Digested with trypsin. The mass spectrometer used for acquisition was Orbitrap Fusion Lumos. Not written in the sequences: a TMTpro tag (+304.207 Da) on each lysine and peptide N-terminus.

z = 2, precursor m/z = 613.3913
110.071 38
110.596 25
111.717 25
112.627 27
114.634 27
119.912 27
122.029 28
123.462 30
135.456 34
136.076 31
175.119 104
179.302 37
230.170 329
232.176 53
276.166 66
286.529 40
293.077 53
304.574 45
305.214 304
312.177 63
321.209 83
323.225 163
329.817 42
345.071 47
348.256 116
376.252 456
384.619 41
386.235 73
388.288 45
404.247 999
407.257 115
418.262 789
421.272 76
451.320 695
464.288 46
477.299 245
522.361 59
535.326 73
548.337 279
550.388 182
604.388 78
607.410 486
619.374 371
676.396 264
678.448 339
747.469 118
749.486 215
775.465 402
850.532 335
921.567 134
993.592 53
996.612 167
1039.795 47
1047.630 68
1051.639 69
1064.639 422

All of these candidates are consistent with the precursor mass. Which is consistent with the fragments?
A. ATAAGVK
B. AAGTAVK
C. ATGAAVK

A. Matched b and y fragment ions: 12 for A, 6 for B and 8 for C.

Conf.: confident, 99%
Peak annotations: intact tag (305.214), a1 (348.256), b1 (376.252), y1 (451.320), b2 (477.299), b3 (548.337), y2 (550.388), precursor-H2O^2+ (604.388), y3 (607.410), b4 (619.374), b5 (676.396), y4 (678.448), a6 (747.469), y5 (749.486), b6 (775.465), y6 (850.532)